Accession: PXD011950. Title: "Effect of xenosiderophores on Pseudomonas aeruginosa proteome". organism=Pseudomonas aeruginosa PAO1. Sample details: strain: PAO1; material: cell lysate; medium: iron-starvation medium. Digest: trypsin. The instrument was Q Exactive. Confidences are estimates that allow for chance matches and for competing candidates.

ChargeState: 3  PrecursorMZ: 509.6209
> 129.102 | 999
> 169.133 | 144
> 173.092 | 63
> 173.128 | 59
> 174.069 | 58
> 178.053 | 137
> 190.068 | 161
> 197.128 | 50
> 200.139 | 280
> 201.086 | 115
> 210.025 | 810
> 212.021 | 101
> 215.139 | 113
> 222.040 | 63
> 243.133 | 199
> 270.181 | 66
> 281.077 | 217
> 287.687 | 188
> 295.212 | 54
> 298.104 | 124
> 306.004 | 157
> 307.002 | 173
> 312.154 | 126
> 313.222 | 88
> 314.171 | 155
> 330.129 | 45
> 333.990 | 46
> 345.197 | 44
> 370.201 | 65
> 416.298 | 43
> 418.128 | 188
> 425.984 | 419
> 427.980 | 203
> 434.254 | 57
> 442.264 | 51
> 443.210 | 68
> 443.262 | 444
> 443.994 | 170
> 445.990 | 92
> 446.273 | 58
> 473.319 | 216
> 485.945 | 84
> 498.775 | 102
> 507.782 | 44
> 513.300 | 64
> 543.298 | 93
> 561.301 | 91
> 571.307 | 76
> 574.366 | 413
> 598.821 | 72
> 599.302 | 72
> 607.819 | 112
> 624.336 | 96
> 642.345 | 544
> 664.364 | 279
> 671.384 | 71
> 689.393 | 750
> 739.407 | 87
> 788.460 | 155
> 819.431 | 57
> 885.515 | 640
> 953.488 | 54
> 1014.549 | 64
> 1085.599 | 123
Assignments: 129.102 (y1-H2O), 169.133 (int PV-CO), 173.092 (int EA-CO), 197.128 (int PV), 200.139 (b2), 201.086 (int EA), 215.139 (int LE-CO), 243.133 (int LE), 287.687 (y5(2+)), 295.212 (b3-H2O), 312.154 (int PVD), 313.222 (b3), 314.171 (int LEA), 330.129 (int EAE), 345.197 (y6(2+)), 370.201 (b7(2+)), 416.298 (y3), 434.254 (y8-H2O(2+)), 442.264 (b4), 443.210 (int LEAE), 443.262 (y8(2+)), 473.319 (y4), 485.945 (y13(3+)), 498.775 (y9-H2O(2+)), 507.782 (y9(2+)), 513.300 (b5), 543.298 (y10(2+)), 574.366 (y5), 598.821 (y11-H2O(2+)), 599.302 (y11-NH3(2+)), 607.819 (y11(2+)), 624.336 (b6-H2O), 642.345 (b6), 664.364 (y12(2+)), 671.384 (y6-H2O), 689.393 (y6), 739.407 (b7), 788.460 (y7), 885.515 (y8), 953.488 (b9), 1014.549 (y9), 1085.599 (y10)
Match: AKLEAEPVDTGLRK
Match confidence: almost certain
Mass error: -3.6 ppm | Matched intensity: 68% | Cleavages seen: 11 of 13 | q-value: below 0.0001 | From protein: Insulin-cleaving metalloproteinase outer membrane protein (icmP, Q9HW32) | Position in protein: 273-286 | Taxon: Pseudomonas aeruginosa | Observed mass: 1525.841 Da